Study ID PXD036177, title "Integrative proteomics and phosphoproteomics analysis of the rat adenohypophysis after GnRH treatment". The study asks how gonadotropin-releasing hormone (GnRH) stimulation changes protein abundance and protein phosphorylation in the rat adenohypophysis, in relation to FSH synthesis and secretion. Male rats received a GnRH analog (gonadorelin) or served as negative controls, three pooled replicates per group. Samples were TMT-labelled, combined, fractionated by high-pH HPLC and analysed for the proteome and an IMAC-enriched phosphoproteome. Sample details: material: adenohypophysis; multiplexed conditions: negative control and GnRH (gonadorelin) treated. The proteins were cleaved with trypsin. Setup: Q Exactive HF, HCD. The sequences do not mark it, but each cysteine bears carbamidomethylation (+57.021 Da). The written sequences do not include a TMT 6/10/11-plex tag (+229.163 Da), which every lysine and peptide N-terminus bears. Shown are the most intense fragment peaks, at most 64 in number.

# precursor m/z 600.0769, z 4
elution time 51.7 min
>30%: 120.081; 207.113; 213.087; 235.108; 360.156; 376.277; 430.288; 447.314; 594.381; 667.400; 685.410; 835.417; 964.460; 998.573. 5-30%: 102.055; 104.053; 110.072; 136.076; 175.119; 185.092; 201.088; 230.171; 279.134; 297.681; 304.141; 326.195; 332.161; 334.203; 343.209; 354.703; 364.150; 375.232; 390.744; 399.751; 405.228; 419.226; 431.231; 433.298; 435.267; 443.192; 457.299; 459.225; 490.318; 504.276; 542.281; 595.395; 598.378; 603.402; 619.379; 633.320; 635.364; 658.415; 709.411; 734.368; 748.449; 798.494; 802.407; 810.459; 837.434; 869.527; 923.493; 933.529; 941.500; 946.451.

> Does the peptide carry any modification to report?
Negative.

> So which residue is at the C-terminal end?
Lysine [K].

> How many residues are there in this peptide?
18 amino acid residues.

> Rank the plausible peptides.
SLPASLAEPDFVMTDFAK
Confidence: near certain, 99%

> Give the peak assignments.
376.277 [y1], 447.314 [y2], 594.381 [y3], 709.411 [y4], 810.459 [y5], 941.500 [y6], 430.288 [b2], 598.378 [b4], 685.410 [b5], 798.494 [b6], 869.527 [b7], 998.573 [b8], 923.493 [y6-H2O], 667.400 [b5-H2O], 185.092 [int PD-CO], 201.088 [int AE], 213.087 [int PD], 360.156 [int PDF], 364.150 [int TDF], 459.225 [int PDFV], 102.055 [immonium E], 104.053 [immonium M], 120.081 [immonium F], 230.171 [tag ion]